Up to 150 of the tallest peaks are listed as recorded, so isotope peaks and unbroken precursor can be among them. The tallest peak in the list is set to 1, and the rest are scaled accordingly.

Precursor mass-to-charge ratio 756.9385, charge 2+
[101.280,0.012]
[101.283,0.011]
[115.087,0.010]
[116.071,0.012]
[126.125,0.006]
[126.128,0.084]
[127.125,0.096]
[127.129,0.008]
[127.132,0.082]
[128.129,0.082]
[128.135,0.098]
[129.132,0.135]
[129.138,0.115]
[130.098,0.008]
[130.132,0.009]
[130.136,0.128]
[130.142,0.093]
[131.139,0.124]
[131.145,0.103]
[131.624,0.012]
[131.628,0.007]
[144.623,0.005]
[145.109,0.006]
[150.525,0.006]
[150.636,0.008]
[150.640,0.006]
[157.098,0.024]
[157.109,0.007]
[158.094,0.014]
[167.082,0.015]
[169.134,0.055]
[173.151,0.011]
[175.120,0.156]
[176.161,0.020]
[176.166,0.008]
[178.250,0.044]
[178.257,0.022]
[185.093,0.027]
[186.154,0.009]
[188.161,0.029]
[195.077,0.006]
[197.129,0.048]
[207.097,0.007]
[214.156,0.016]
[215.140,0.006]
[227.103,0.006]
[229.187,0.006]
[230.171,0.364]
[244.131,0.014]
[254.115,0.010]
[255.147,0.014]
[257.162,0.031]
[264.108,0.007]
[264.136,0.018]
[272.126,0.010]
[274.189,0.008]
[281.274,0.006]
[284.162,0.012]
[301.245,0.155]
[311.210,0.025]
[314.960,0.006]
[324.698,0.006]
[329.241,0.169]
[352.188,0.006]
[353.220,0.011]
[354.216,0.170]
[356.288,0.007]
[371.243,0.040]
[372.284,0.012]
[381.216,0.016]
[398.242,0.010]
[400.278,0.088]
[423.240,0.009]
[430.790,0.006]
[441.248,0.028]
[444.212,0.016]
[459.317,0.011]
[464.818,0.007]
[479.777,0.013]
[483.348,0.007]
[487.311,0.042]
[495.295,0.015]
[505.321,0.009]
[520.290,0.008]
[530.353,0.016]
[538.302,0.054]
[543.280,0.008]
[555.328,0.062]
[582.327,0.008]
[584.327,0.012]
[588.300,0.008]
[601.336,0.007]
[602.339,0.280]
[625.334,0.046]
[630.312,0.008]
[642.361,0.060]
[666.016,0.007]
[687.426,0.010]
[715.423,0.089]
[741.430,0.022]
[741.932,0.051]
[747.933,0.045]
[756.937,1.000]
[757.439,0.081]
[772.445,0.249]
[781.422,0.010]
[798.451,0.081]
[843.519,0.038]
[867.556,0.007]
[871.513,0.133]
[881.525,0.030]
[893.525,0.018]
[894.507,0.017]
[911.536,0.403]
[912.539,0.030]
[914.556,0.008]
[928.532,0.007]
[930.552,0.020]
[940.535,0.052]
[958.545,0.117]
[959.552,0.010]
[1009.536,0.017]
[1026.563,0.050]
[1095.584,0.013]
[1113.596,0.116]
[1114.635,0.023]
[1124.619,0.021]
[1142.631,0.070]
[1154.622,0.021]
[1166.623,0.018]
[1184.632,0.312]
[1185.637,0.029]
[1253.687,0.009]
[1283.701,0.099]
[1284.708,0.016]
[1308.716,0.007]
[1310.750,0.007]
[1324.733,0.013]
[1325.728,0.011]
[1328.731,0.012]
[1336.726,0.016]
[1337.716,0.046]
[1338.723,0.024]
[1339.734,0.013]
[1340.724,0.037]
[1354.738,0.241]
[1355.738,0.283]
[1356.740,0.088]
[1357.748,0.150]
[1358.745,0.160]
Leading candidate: [+229.1629]-VASDLGVSPSPVR
P(correct): 99%
Mods: a TMT 6/10/11-plex tag on the N-terminus
Elemental formula: C63[13C]4H114N17[15N]O21
Share of listed intensity explained: 77%
Backbone bonds with an ion: 11 of 12
Source protein: Transcriptional regulator, GntR family (Dhaf_2044, B8FRU3)
Neutral mass: 1511.862 Da
Fragment ions:
175.12	y1
274.19	y2
371.24	y3
555.33	y5
642.36	y6
741.43	y7
798.45	y8
911.54	y9
1026.56	y10
1113.60	y11
1184.63	y12
329.24	b1
400.28	b2
487.31	b3
602.34	b4
715.42	b5
772.45	b6
871.51	b7
958.55	b8
1142.63	b10
157.11	y1-H2O
158.09	y1-NH3
257.16	y2-NH3
354.22	y3-NH3
441.25	y4-NH3
538.30	y5-NH3
625.33	y6-NH3
781.42	y8-NH3
893.53	y9-H2O
894.51	y9-NH3
1009.54	y10-NH3
1095.58	y11-H2O
1166.62	y12-H2O
584.33	b4-H2O
940.54	b8-H2O
1124.62	b10-H2O
301.25	a1
372.28	a2
459.32	a3
687.43	a5
843.52	a7
930.55	a8
1114.64	a10
747.93	precursor-H2O^2+
756.94	precursor^2+
157.10	internal-GV
167.08	internal-SP-H2O
169.13	internal-PV-CO
185.09	internal-SP
197.13	internal-PV
244.13	internal-GVS
254.12	internal-SPS-H2O
272.13	internal-SPS
284.16	internal-VSP
381.22	internal-PSPV
230.17	intact tag
126.13	tag reporter
126.13	tag reporter
127.13	tag reporter
127.13	tag reporter
127.13	tag reporter
128.13	tag reporter
128.14	tag reporter
129.13	tag reporter
129.14	tag reporter
130.13	tag reporter
130.14	tag reporter
130.14	tag reporter
131.14	tag reporter
131.15	tag reporter
757.44	precursor^2+ isotope
912.54	y9 isotope
959.55	b8 isotope
1185.64	y12 isotope

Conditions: The sample originates from Desulfitobacterium hafniense DCB-2. The protease here was trypsin. Note that the data were acquired on Orbitrap Fusion Lumos with HCD fragmentation.